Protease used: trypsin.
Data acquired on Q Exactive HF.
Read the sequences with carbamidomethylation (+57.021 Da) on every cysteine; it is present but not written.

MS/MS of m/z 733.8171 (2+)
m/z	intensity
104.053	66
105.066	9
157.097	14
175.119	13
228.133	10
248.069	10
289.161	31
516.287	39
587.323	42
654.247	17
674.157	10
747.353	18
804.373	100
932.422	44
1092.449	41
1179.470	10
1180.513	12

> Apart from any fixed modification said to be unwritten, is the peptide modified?
Modifications to report: none.

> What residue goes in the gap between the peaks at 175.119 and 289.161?
gap=114.042; residue=asparagine (N); residue mass=114.043

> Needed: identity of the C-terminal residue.
R = arginine.

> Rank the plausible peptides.
VGMSCQGCAGAVNR, probability 99%

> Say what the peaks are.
{"imm. M": 104.053, "b2": 157.097, "y1": 175.119, "internal GAV": 228.133, "internal SC": 248.069, "y2": 289.161, "y5": 516.287, "y6": 587.323, "y7": 747.353, "y8": 804.373, "y9": 932.422, "y10": 1092.449}

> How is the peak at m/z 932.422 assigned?
At m/z 932.422 the ion is y9, which denotes the last 9 residues (QGCAGAVNR), charge 1+.

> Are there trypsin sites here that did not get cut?
Missed sites: 0.

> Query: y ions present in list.
y1, y2, y5, y6, y7, y8, y9 and y10.

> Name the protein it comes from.
Uncharacterized protein (GLYMA_08G263900, K7K0R3), residues 114 to 127 (not unique: other genes encoding it, 3).